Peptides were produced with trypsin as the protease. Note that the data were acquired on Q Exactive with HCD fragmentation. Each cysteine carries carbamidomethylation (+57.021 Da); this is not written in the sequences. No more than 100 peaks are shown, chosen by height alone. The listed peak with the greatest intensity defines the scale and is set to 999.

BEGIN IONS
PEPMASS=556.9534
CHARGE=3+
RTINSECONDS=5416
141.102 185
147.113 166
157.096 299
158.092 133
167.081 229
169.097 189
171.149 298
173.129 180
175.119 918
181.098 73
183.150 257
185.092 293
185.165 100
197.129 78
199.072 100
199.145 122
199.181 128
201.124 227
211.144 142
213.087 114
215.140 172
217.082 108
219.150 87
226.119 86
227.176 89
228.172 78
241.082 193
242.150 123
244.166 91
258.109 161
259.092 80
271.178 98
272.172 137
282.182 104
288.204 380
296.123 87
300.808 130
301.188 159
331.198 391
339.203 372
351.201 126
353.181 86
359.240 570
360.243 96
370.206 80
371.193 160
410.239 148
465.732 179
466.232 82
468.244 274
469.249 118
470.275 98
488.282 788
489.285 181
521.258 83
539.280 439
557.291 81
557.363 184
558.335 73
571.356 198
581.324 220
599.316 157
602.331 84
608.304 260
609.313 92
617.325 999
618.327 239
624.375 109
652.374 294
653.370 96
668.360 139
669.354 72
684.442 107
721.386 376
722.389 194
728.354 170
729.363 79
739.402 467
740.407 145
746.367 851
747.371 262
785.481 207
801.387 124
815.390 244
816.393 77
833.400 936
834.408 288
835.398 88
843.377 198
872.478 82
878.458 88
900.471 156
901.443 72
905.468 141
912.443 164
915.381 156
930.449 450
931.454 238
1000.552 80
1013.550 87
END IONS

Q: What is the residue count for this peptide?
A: The peptide is 15 residues long.

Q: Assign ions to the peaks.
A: 617.325 y5, 833.400 y7, 175.119 y1, 746.367 y6, 488.282 y4, 359.240 y3, 739.402 b7, 930.449 y8, 539.280 b5, 288.204 y2, 721.386 b7-H2O, 339.203 internal-PLQ, 157.096 internal-SP-CO, 652.374 b6, 185.092 internal-SP, 834.408 y7 iso1, 468.244 internal-PLQE, 747.371 y6 iso1, 183.150 internal-PL-CO, 815.390 y7-H2O, 618.327 y5 iso1, 931.454 y8 iso1, 167.081 internal-SP-H2O, 201.124 internal-LS, 722.389 b7-H2O iso1, 241.082 internal-EE-H2O, 169.097 b2, 141.102 a2, 489.285 y4 iso1, 173.129 internal-LS-CO, 465.732 y8²⁺, 728.354 y6-H2O, 912.443 y8-H2O, 258.109 internal-QE, 371.193 internal-LQE, 599.316 y5-H2O, 410.239 b4, 740.407 b7 iso1, 211.144 internal-PL, 905.468 b9-H2O, 668.360 internal-PLQELS, 158.092 y1-NH3, 242.150 internal-LQ, 469.249 internal-PLQE iso1, 624.375 a6, 217.082 internal-SE, 282.182 b3, 199.072 internal-SE-H2O, 470.275 y4-H2O, 271.178 y2-NH3, 360.243 y3 iso1, 353.181 internal-LQE-H2O, 466.232 y8²⁺ iso1, 259.092 internal-EE, 729.363 y6-H2O iso1, 816.393 y7-H2O iso1

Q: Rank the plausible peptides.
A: APLQELSPSEEEALR (0.99)

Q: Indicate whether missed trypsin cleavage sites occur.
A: No.